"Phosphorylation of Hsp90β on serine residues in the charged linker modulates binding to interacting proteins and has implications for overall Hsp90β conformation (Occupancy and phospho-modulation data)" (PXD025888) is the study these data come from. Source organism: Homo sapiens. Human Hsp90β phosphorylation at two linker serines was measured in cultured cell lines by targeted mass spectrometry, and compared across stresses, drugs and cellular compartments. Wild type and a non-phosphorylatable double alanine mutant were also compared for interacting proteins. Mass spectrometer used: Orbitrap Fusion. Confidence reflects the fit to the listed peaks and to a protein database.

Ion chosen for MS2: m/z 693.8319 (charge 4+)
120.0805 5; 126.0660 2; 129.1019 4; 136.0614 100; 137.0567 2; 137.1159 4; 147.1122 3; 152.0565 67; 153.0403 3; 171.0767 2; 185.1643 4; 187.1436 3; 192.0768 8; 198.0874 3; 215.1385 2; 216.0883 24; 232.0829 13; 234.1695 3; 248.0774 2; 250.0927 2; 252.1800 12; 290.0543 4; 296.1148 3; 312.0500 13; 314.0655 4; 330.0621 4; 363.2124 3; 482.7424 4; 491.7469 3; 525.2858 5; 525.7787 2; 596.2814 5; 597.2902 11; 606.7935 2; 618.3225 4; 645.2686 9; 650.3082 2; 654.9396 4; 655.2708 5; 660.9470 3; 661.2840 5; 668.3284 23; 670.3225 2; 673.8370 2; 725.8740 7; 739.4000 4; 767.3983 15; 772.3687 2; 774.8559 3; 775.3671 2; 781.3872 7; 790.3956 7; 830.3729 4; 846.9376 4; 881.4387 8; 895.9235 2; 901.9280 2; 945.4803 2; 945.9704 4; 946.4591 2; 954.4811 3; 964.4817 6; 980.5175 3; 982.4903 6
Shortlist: no reliable match
Neutral mass: 2771.298 Da